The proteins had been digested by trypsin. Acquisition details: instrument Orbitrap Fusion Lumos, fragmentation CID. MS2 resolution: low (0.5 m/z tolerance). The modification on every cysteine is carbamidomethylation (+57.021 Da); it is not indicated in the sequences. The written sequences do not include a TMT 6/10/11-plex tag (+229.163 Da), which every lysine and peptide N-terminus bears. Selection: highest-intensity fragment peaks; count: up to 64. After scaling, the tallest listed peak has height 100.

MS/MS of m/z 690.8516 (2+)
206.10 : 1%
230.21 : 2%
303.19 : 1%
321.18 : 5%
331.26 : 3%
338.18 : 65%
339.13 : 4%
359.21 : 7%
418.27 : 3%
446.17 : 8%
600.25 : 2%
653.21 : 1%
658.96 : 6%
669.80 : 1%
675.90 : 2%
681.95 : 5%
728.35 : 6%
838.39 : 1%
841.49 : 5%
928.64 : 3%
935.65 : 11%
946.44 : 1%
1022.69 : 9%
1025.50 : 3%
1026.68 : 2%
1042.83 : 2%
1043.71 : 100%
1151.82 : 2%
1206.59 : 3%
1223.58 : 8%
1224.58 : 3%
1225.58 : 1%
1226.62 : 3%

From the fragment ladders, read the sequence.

A neutral mass of 1379.689 Da follows from the precursor at m/z 690.8516 with charge 2+.

Stepping through the y ions from the C-terminus, beginning from water plus a proton (19.018):
y2 338.18: +319.16 = a gap that could be R + Y
y ion 935.65: +597.47 = a stretch of undetermined residues
y ion 1022.69: +87.04 = S
From the end of the y ladder to the whole peptide (MH+): 358.01 = E with the terminal +229.16

b ladder, starting at 1.007 for a proton, read from the N-terminus:
b1 359.21: +358.20 = E with the terminal +229.16
b2 446.17: +86.96 = S
b ion 728.35: +282.18 = a stretch of undetermined residues
b ion 841.49: +113.14 = L/I
b ion 928.64: +87.15 = S
b ion 1043.71: +115.07 = D
b ion 1206.59: +162.88 = Y
MH+ minus water minus the last b ion: 156.10 = R

Reading, N- to C-terminus: ES(282.18 Da)LSDYR (unresolved stretches are given as masses). L = Leu or Ile.

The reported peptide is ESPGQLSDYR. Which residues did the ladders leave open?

282.18 Da is PGQ, whose residues add up to 282.133.
Peptide mass: 1379.688 Da (calculated).

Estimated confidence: firm
Peak assignments: 338.18 = y2, 935.65 = y8, 1022.69 = y9, 359.21 = b1, 446.17 = b2, 728.35 = b5, 841.49 = b6, 928.64 = b7, 1043.71 = b8, 1206.59 = b9, 321.18 = y2-NH3, 1025.50 = b8-H2O, 331.26 = a1, 418.27 = a2, 681.95 = precursor-H2O++